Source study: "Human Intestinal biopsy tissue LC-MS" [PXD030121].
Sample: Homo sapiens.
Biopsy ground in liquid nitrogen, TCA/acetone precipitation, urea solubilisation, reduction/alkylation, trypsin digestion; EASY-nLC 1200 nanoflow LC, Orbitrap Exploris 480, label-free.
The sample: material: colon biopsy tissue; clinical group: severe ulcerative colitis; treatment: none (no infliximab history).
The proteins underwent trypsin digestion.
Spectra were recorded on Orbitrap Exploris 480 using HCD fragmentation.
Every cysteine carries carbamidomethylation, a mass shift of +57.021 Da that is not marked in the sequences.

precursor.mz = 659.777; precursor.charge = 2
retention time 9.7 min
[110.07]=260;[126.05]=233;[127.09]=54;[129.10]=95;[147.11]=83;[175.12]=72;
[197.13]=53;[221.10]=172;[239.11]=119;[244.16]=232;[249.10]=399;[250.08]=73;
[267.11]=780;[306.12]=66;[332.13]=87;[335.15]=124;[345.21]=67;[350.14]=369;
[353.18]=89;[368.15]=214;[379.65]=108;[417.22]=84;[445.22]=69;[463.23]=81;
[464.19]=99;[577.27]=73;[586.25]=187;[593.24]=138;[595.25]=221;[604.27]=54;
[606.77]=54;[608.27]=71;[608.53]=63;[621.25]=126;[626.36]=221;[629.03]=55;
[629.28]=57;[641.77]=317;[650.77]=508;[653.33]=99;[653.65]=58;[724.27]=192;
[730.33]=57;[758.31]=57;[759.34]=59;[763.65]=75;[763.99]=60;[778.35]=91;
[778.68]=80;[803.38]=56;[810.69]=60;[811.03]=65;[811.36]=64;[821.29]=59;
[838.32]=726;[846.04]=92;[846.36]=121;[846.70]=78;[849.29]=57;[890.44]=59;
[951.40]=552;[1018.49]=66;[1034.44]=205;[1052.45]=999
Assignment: EHTINMEECR (high, 99%)
Mods: only the fixed ones
Molecular formula: C51H83N17O20S2
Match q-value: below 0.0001
Protein match: Interferon-induced 35 kDa protein (IFI35, P80217)
Position in protein: 99-108
Taxon: Homo sapiens
Observed mass: 1317.539 Da
Stretches of unproven order: none
Ions assigned: 110.07 = immonium H, 175.12 = y1, 239.11 = a2, 249.10 = b2-H2O, 267.11 = b2, 335.15 = y2, 350.14 = b3-H2O, 368.15 = b3, 463.23 = b4-H2O, 464.19 = y3, 577.27 = b5-H2O, 586.25 = y9-H2O++, 593.24 = y4, 595.25 = y9++, 650.77 = precursor-H2O++, 724.27 = y5, 821.29 = y6-NH3, 838.32 = y6, 951.40 = y7, 1034.44 = y8-H2O, 1052.45 = y8